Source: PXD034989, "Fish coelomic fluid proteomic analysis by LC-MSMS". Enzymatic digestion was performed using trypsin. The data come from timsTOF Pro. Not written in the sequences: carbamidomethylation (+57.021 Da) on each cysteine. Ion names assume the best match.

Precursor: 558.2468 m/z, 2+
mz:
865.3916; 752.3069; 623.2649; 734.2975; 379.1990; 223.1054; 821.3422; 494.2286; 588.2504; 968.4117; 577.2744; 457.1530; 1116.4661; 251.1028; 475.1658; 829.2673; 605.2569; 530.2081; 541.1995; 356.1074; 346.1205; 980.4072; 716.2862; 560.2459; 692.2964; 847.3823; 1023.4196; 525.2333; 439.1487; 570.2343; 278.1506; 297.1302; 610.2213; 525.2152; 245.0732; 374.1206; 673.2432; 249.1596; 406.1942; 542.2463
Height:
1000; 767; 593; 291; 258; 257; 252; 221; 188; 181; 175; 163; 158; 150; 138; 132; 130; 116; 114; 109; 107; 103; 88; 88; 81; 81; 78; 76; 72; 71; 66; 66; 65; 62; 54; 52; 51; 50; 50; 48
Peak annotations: 278.1506 [y2 +MK] | 379.1990 [y3 +T] | 494.2286 [y4 +D] | 623.2649 [y5 +E] | 752.3069 [y6 +E] | 865.3916 [y7 +L] | 251.1028 [b2 +SY] | 605.2569 [y5-H2O] | 734.2975 [y6-H2O] | 847.3823 [y7-H2O] | 223.1054 [a2] | 245.0732 [int(ED)] | 346.1205 [int(EDT)] | 406.1942 [int(YLE)] | 475.1658 [int(EEDT)]
Putative peptide: SYLEEDTMK (very strong)
PTMs: none; Chemical formula: C47H74N10O19S; Mass error: -5.5 ppm; Order not fixed by the main ion series: S1-Y2, M8-K9